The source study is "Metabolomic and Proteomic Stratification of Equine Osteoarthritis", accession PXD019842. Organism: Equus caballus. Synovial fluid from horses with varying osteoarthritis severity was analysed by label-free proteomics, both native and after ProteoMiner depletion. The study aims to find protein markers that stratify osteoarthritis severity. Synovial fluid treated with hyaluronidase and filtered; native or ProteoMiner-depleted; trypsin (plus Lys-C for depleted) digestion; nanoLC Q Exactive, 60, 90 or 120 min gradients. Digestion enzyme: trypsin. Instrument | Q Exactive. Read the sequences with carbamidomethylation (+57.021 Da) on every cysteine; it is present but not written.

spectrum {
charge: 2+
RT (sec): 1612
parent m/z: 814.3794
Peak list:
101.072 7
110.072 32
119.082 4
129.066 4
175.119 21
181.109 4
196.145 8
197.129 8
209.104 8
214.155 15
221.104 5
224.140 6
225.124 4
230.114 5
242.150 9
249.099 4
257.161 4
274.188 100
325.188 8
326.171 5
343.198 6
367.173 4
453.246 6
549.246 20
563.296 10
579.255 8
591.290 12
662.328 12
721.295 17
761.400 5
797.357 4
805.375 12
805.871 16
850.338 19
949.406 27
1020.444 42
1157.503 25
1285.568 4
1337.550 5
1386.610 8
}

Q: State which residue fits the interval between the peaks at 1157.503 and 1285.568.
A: The distance between the peaks is 128.065, which fits the residue mass of glutamine (Q), 128.059.

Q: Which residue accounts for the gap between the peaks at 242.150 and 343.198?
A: The distance between the peaks is 101.048, which fits the residue mass of threonine (T), 101.048.

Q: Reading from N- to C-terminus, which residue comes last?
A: R, arginine.

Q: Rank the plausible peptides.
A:
1. QLTQHAVEGDCDVR, confident, 99%

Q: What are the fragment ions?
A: y1 (175.12), y2 (274.19), y4 (549.25), y6 (721.30), y7 (850.34), y8 (949.41), y9 (1020.44), y10 (1157.50), y10²⁺ (579.26), y11 (1285.57), y12 (1386.61), b2 (242.15), b3 (343.20), y2-NH3 (257.16), b2-H2O (224.14), b2-NH3 (225.12), b3-H2O (325.19), b3-NH3 (326.17), b4-H2O (453.25), b5-NH3 (591.29), b6-NH3 (662.33), b7-NH3 (761.40), b12-NH3 (1337.55), a1 (101.07), a2 (214.16), prec-H2O²⁺ (805.38), prec-NH3²⁺ (805.87), HA-CO internal (181.11), HA internal (209.10), TQ internal (230.11), TQH internal (367.17), imm. H (110.07)

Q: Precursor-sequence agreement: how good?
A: Error in ppm: +1.4 (calculated m/z 814.3783).